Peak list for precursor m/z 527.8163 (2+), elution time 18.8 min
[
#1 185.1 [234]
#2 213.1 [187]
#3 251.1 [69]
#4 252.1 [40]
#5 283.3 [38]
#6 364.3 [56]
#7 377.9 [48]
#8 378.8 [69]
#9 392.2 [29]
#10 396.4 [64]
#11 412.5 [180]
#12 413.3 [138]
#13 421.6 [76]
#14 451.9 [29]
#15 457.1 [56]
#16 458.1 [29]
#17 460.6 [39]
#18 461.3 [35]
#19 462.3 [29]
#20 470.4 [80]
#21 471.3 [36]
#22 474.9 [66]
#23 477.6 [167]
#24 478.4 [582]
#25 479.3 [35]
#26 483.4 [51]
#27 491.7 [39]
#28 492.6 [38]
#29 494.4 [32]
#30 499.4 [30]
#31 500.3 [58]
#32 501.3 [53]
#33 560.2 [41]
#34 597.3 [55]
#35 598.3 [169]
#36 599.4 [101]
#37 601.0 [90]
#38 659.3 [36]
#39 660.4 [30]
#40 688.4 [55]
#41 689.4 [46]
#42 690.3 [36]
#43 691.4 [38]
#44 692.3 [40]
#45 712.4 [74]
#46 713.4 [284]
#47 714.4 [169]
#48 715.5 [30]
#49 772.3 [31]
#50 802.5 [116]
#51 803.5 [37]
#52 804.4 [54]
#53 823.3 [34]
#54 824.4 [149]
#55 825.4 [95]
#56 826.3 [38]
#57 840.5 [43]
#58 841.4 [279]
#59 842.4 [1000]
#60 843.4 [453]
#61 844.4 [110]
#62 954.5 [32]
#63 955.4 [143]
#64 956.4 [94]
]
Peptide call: VLEDSDLK(+4.03)K(+4.03), 99%
PTMs: a SILAC label on K8 and a SILAC label on K9 | Molecular formula: C45H71[2H]8N11O17 | Theoretical neutral mass: 1053.6158 Da | Precursor mass error: +2.2 ppm | Bonds covered: 6 of 8 | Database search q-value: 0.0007 | Species: Homo sapiens | Observed mass: 1053.618 Da | Order not fixed by the main ion series: S5-D6
Labelled peaks:
m/z 185.1: a_2
m/z 213.1: b_2
m/z 283.3: y_2
m/z 396.4: y_3
m/z 457.1: b_4
m/z 478.4: y_8(2+)
m/z 598.3: y_5
m/z 659.3: b_6
m/z 713.4: y_6
m/z 714.4: y_6 M+1
m/z 772.3: b_7
m/z 824.4: y_7-18
m/z 842.4: y_7
m/z 843.4: y_7 M+1
m/z 955.4: y_8
m/z 956.4: y_8 M+1

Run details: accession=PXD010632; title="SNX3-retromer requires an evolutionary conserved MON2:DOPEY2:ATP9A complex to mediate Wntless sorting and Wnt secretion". Sample source (organism): Homo sapiens. Conditions of this sample: strain: RPE-1; material: cell lysate; extract: GFP nanotrap immunoprecipitation; silac channels: GFP (light), GFP-SNX3 (medium), GFP-SNX12 (heavy). Proteins were subjected to digestion with trypsin. Run on LTQ Orbitrap Velos, fragmented with CID. Expect fragment mass errors of up to 0.5 m/z.